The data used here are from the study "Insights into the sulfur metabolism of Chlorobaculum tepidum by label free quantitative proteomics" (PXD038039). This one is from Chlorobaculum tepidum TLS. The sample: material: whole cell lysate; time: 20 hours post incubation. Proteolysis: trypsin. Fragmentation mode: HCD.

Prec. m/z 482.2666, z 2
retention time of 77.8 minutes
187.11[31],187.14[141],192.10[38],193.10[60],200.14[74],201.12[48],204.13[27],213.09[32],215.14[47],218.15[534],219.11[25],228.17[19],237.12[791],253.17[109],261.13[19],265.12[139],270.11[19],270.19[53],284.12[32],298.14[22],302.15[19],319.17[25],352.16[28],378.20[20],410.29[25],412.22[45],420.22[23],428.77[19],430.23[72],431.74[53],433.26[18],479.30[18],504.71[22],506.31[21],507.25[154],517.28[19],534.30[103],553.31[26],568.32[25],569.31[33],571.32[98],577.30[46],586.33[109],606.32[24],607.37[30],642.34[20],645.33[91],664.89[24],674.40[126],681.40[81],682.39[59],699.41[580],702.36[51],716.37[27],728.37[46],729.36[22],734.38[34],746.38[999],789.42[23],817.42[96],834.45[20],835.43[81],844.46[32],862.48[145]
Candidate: TYLRPDAK
Reliability: very strong, 99%
Modified residues: none
Elemental formula: C43H70N12O13
Monoisotopic mass: 962.5185 Da
Intensity explained: 73%
Backbone bonds with an ion: 6 of 7
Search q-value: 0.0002
Protein: S-adenosylmethionine synthase (metK, Q8KEG7)
Organism: Chlorobaculum tepidum
Precursor neutral mass: 962.519 Da
Cleavage: one end was not made by the enzyme
Residues whose order the peaks leave open: P5-D6
Peak labels:
200.14 y2-H2O
201.12 y2-NH3
213.09 int PD
218.15 y2
237.12 a2
265.12 b2
270.19 int LR
284.12 int PDA
378.20 b3
412.22 y4-H2O
430.23 y4
431.74 y7(2+)
433.26 int YLR
506.31 a4
517.28 b4-NH3
534.30 b4
568.32 y5-H2O
569.31 y5-NH3
586.33 y5
681.40 y6-H2O
682.39 y6-NH3
699.41 y6
728.37 b6-H2O
729.36 b6-NH3
746.38 b6
789.42 a7
817.42 b7
844.46 y7-H2O
862.48 y7